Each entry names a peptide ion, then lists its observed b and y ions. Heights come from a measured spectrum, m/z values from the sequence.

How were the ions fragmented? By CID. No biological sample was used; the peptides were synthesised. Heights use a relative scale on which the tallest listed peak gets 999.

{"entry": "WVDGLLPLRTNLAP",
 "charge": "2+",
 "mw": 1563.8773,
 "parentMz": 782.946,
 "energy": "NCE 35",
 "data": [[286.155, 40, "b2+"], [401.182, 40, "b3+"], [441.264, 20, "y8++"], [458.203, 10, "b4+"], [497.806, 30, "y9++"], [525.808, 20, "b9++"], [554.348, 20, "y10++"], [571.287, 110, "b5+"], [640.372, 60, "y12++"], [671.383, 50, "y6+"], [684.372, 400, "b6+"], [689.906, 10, "y13++"], [725.414, 20, "b13++"], [881.520, 999, "y8+"], [894.508, 30, "b8+"], [994.604, 340, "y9+"], [1050.609, 20, "b9+"], [1107.688, 20, "y10+"], [1164.710, 50, "y11+"], [1279.737, 110, "y12+"]]}

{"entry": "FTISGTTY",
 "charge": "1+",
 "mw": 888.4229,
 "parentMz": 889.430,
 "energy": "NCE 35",
 "data": [[283.129, 94, "y2+"], [384.177, 31, "y3+"], [441.198, 94, "y4+"], [449.239, 219, "b4+"], [506.261, 187, "b5+"], [528.230, 999, "y5+"], [607.309, 531, "b6+"], [641.314, 749, "y6+"], [708.356, 843, "b7+"], [742.362, 31, "y7+"]]}

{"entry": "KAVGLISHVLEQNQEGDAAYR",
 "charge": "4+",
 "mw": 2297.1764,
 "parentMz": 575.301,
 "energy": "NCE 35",
 "data": [[175.119, 10, "y1+"], [240.632, 10, "y4++"], [298.145, 10, "y5++"], [326.656, 20, "y6++"], [338.182, 90, "y2+"], [391.177, 20, "y7++"], [403.748, 20, "b8++"], [409.219, 140, "y3+"], [425.919, 30, "b12+++"], [453.282, 30, "b9++"], [455.207, 80, "y8++"], [463.933, 140, "b13+++"], [469.313, 150, "b5+"], [480.257, 130, "y4+"], [506.619, 539, "b14+++"], [509.824, 180, "b10++"], [512.228, 30, "y9++"], [543.925, 180, "y14+++"], [549.634, 999, "b15+++"], [582.397, 20, "b6+"], [595.283, 130, "y5+"], [606.983, 80, "b17+++"], [610.631, 10, "y16+++"], [630.662, 130, "b18+++"], [638.375, 290, "b12++"], [640.779, 10, "y11++"], [648.325, 20, "y17+++"], [652.305, 619, "y6+"], [654.341, 110, "b19+++"], [695.396, 270, "b13++"], [697.321, 10, "y12++"], [708.695, 20, "b20+++"], [724.034, 30, "y20+++"], [759.425, 240, "b14++"], [781.348, 270, "y7+"], [806.488, 10, "b8+"], [815.384, 30, "y14++"], [823.947, 60, "b15++"], [852.457, 20, "b16++"], [909.406, 50, "y8+"], [945.489, 20, "b18++"]]}

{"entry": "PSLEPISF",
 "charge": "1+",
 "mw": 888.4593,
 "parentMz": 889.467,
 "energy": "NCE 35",
 "data": [[253.118, 10, "y2+"], [298.176, 90, "b3+"], [366.202, 20, "y3+"], [427.219, 509, "b4+"], [463.255, 999, "y4+"], [524.271, 90, "b5+"], [592.298, 90, "y5+"], [637.356, 410, "b6+"], [705.382, 80, "y6+"], [724.388, 749, "b7+"], [792.414, 20, "y7+"]]}

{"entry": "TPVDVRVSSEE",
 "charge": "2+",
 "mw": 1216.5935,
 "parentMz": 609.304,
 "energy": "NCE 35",
 "data": [[199.108, 81, "b2+"], [277.103, 64, "y2+"], [298.176, 113, "b3+"], [364.135, 145, "y3+"], [403.206, 48, "y7++"], [413.203, 177, "b4+"], [427.740, 48, "b8++"], [451.167, 64, "y4+"], [471.256, 32, "b9++"], [510.254, 145, "y9++"], [512.271, 97, "b5+"], [535.777, 644, "b10++"], [550.235, 210, "y5+"], [558.780, 999, "y10++"], [668.373, 145, "b6+"], [706.337, 322, "y6+"], [767.441, 193, "b7+"], [805.405, 387, "y7+"], [854.473, 274, "b8+"], [920.432, 677, "y8+"], [941.505, 145, "b9+"], [1019.500, 306, "y9+"], [1070.548, 145, "b10+"], [1116.553, 16, "y10+"]]}

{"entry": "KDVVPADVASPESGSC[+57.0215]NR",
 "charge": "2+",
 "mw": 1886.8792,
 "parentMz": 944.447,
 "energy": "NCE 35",
 "data": [[343.198, 40, "b3+"], [442.266, 170, "b4+"], [449.193, 20, "y3+"], [536.225, 20, "y4+"], [540.290, 20, "b11++"], [593.246, 20, "y5+"], [610.356, 60, "b6+"], [680.278, 110, "y6+"], [723.818, 90, "y14++"], [725.383, 200, "b7+"], [773.352, 20, "y15++"], [809.321, 10, "y7+"], [824.451, 60, "b8+"], [880.399, 170, "y17++"], [895.488, 110, "b9+"], [906.373, 330, "y8+"], [982.520, 140, "b10+"], [993.405, 180, "y9+"], [1064.443, 200, "y10+"], [1163.511, 350, "y11+"], [1208.616, 50, "b12+"], [1278.538, 30, "y12+"], [1349.575, 20, "y13+"], [1446.628, 999, "y14+"], [1545.696, 40, "y15+"], [1644.765, 20, "y16+"]]}